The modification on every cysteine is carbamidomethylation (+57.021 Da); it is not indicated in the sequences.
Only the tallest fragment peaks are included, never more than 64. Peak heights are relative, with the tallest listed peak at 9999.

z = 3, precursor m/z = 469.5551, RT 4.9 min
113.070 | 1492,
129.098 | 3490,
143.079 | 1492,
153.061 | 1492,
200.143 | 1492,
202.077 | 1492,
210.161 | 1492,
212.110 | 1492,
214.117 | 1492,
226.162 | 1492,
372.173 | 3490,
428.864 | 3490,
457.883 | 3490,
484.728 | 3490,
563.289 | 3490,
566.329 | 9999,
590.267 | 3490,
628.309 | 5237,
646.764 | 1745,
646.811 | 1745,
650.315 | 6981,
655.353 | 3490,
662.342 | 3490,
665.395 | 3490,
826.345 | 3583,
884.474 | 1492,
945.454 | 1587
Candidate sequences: {"NIRDEESTSEAR": "90%"}
PTMs: none; Calculated monoisotopic mass: 1405.6433 Da; Error: +0.1 ppm; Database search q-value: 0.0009
Identified fragments: 200.14 a2, 590.27 y10(2+), 628.31 b5, 646.81 y11(2+), 650.32 y6

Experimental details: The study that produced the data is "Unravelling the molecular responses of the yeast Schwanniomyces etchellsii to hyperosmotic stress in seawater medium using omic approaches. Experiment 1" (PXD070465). Recorded for this sample: organism: Schwanniomyces etchellsii; strain: CECT 11406; material: yeast cells. Protein cleavage by trypsin. Acquired on TripleTOF 6600+.